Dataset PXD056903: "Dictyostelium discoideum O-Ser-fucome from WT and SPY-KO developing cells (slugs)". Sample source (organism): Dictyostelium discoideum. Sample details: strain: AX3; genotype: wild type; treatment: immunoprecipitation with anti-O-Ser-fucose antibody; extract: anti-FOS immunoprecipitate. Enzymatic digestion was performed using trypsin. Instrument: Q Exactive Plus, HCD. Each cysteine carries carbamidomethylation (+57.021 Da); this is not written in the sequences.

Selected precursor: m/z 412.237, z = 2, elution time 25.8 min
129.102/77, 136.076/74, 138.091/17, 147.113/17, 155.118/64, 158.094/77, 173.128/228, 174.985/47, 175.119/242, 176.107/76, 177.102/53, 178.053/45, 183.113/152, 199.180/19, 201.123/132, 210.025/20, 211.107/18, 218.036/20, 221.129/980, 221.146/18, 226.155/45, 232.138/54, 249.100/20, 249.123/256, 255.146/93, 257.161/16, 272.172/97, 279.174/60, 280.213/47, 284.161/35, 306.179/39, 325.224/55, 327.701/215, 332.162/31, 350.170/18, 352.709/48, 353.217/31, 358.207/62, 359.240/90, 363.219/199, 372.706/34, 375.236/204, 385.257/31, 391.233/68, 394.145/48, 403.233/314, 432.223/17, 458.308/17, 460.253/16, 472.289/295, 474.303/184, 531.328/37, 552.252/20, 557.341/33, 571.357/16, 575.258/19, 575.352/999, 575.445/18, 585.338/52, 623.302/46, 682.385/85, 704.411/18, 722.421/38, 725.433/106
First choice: TFTVTVR [secure, 99%]
PTMs: none | Formula: C37H62N10O11 | Theoretical neutral mass: 822.4600 Da | Matched intensity: 62% | Residues the ladder does not order: T5-V6
Ions assigned:
m/z 158.094: y1-17
m/z 173.128: int. TV-28
m/z 175.119: y1
m/z 183.113: int. TV-18
m/z 201.123: int. TV
m/z 221.129: a2
m/z 249.123: b2
m/z 257.161: y2-17
m/z 279.174: y5-18^2
m/z 332.162: b3-18
m/z 350.170: b3
m/z 352.709: y6-18^2
m/z 358.207: y3-17
m/z 375.236: y3
m/z 403.233: precursor-18^2
m/z 474.303: y4
m/z 557.341: y5-18
m/z 575.352: y5
m/z 704.411: y6-18
m/z 722.421: y6